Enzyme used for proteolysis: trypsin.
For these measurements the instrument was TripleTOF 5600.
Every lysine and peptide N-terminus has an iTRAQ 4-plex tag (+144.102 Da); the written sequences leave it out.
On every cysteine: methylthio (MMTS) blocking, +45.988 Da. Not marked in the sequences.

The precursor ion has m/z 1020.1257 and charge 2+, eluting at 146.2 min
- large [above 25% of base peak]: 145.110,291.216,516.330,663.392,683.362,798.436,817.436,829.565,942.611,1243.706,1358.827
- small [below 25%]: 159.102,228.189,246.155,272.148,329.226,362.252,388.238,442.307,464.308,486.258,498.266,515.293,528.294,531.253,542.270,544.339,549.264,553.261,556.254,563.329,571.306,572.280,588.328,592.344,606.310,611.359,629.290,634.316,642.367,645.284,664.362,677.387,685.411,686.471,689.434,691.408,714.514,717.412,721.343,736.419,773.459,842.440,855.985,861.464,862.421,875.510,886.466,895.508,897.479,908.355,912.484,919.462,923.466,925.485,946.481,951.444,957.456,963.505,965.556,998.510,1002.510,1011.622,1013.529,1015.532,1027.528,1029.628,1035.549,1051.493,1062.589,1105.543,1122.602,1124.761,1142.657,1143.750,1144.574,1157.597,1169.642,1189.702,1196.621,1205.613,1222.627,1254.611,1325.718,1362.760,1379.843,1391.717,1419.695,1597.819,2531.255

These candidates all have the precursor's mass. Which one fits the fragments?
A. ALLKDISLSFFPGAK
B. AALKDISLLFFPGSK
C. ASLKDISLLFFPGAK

Option: A; peptide: ALLKDISLSFFPGAK.

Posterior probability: 98%
Fragment assignments: 145.110 intact tag | 291.216 y1 | 329.226 b2 | 362.252 y2 | 442.307 b3 | 516.330 y4 | 663.392 y5 | 714.514 b4 | 897.479 y7 | 942.611 b6 | 1011.622 prec-NH3++ | 1325.718 y11 | 1358.827 b10-H2O